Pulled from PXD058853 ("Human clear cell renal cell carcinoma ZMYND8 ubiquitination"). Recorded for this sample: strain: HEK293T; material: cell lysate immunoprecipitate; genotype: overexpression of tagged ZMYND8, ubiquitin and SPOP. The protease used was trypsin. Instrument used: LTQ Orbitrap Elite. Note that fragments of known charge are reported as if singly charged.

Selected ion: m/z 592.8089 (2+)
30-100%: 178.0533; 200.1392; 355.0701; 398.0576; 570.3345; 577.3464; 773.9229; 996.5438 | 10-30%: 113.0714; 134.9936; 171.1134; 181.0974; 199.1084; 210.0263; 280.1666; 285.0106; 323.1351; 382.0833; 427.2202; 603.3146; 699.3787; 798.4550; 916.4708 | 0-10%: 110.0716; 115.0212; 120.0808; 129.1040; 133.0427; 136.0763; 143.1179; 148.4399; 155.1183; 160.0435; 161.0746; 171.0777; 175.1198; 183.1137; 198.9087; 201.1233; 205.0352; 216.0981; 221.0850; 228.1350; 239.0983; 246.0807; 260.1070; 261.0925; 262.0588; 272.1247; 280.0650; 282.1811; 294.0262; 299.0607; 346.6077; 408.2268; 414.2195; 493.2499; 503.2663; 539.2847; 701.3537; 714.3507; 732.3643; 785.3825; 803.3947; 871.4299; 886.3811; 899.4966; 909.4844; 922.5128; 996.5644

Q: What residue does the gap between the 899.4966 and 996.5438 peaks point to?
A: The spacing comes out at 97.0472. That corresponds to proline (P), residue mass 97.0528.

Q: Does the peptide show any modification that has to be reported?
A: No.

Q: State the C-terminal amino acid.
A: Arginine, i.e. R.

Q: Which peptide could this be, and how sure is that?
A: GMPTVEPGLQR (high, 99%)

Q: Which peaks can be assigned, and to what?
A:
  175.1198 y1 +R
  570.3345 y5
  699.3787 y6 +E
  798.4550 y7 +V
  899.4966 y8 +T
  996.5438 y9 +P
  161.0746 a2
  427.2202 internal PTVE

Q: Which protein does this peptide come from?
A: Putative RNA-binding protein 15B (RBM15B, Q8NDT2), residues 808 to 818.

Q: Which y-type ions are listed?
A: y1, y5, y6, y7, y8 and y9.

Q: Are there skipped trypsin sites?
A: No missed sites.

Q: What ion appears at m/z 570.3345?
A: m/z 570.3345: y5, the last 5 residues (PGLQR), charge 1+.